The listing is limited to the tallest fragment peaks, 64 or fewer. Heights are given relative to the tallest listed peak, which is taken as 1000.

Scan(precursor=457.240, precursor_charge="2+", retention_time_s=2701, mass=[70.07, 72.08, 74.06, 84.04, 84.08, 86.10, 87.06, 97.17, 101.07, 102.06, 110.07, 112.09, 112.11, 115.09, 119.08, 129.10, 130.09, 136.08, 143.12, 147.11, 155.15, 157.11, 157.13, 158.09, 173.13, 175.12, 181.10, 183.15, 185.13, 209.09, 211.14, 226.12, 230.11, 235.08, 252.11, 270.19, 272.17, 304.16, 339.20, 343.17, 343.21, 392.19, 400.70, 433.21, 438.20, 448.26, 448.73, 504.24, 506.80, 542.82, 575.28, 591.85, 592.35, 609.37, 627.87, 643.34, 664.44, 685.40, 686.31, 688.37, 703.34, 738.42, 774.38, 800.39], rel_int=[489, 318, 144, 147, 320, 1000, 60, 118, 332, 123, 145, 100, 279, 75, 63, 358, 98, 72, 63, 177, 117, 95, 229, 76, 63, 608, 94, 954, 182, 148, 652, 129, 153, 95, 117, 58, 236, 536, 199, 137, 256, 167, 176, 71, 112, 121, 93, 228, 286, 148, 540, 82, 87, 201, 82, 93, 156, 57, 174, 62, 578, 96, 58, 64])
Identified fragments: 175.12: y1, 304.16: y2, 433.21: y3, 504.24: y4, 575.28: y5, 703.34: y6, 774.38: y7, 211.14: b2, 339.20: b3, 157.11: y1-H2O, 158.09: y1-NH3, 686.31: y6-NH3, 343.17: y6-H2O^2, 112.11: a1, 183.15: a2, 448.73: prec-NH3^2, 84.04: immonium E-H2O, 86.10: immonium L/I, 101.07: immonium Q, 102.06: immonium E, 112.09: immonium R-NH3
Suggested sequence: [Delta:H(2)C(2)]-LAQAAEER - 85%
PTMs: an acetaldehyde adduct on the N-terminus | Calculated monoisotopic mass: 912.4665 Da | Matched intensity: 52% | Backbone bonds with an ion: 7 of 7 | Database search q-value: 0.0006 | Protein: Eukaryotic translation initiation factor 3 subunit A (eIF3a, Q9VN25) | Position in protein: 826-833 | Precursor neutral mass: 912.465 Da | Order not shown by the fragments: none

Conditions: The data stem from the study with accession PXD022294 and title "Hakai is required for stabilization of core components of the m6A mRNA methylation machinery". Taxon: Drosophila melanogaster. Recorded for this sample: strain: S2R+; material: cells; genotype: control knockdown (lacZ dsRNA). Peptides were produced with trypsin as the protease. Setup: Q Exactive Plus, HCD.